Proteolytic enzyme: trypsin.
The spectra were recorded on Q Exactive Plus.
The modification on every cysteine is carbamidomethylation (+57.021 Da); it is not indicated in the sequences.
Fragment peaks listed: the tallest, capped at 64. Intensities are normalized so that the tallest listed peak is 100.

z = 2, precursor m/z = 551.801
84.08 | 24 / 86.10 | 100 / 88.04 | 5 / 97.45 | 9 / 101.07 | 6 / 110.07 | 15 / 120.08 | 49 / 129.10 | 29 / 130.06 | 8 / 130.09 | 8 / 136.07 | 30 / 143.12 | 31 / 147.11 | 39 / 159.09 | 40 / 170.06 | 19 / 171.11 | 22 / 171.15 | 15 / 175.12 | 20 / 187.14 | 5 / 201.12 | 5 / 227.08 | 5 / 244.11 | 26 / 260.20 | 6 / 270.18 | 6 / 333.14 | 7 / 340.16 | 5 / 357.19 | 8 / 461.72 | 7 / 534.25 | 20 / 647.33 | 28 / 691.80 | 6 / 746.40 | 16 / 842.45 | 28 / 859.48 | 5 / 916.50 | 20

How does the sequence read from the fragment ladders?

With m/z 551.801 and charge 2+, the precursor has a neutral mass of 1101.587 Da.

From the C-terminus, the y series, with water plus one proton (19.018) as its origin:
y1 147.11: +128.09 = K
y ion 534.25: +387.14 = a gap, left open
y ion 647.33: +113.08 = L/I
y ion 746.40: +99.07 = V
y ion 859.48: +113.08 = L/I
y ion 916.50: +57.02 = G
From: last y ion; to: whole peptide (MH+); difference: 186.09 = W

Start at 1.007 (a proton) and follow the b series from the N-terminus:
b2 244.11: +243.10 = possibly D + K, or D + Q, or E + N, or G + W
b3 357.19: +113.08 = L/I

These steps get as far as WGLVL[387.14 Da]K, leaving the gaps open. Mass does not tell L from I, so L stands for either.

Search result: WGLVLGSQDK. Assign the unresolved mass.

The gap of 387.14 is GSQD, calculated 387.139.
Peptide mass: 1101.582 Da (calculated).

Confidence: 0.90
Assignments: imm K-NH3 (84.08) | imm L/I (86.10) | imm D (88.04) | imm Q (101.07) | y1-H2O (129.10) | y1-NH3 (130.09) | GL-CO internal (143.12) | y1 (147.11) | imm W (159.09) | GL internal (171.11) | b2 (244.11) | GLV internal (270.18) | b3 (357.19) | y5 (534.25) | y6 (647.33) | y7 (746.40) | y8 (859.48) | y9 (916.50)